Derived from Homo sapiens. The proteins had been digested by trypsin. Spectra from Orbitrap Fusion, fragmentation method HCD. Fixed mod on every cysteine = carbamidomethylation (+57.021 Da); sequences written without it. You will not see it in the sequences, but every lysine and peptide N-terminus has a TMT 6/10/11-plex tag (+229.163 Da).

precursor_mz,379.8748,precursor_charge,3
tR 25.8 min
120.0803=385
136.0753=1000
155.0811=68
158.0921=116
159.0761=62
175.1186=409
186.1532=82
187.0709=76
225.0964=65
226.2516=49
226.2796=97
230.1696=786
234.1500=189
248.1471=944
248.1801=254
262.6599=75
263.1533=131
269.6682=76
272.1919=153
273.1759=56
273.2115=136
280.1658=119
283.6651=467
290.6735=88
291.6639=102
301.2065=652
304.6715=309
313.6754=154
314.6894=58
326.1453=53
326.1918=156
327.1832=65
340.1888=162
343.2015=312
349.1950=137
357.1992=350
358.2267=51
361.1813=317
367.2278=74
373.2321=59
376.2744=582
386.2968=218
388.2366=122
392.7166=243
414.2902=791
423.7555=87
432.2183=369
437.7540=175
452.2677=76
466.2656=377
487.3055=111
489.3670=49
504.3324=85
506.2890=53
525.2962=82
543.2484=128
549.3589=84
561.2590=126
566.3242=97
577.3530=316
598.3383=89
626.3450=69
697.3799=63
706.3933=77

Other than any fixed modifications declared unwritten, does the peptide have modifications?
None to report.

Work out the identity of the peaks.
175.12 y1 +R; 361.18 y3 +GE; 432.22 y4 +A; 561.26 y5 +E; 301.21 b1 +A; 414.29 b2 +L; 577.35 b3 +Y; 706.39 b4 +E; 158.09 y1-NH3; 543.25 y5-H2O; 273.21 a1; 386.30 a2; 549.36 a3; 136.08 imm. Y; 230.17 whole tag

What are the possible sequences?
ALYEAGER, near certain

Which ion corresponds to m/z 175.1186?
The peak at m/z 175.1186 is assigned to y1, which represents the last residue (R), charge 1+.

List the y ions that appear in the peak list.
y1, y3, y4 and y5.

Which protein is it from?
Annexin A1 (ANXA1, P04083), residues 205 to 212.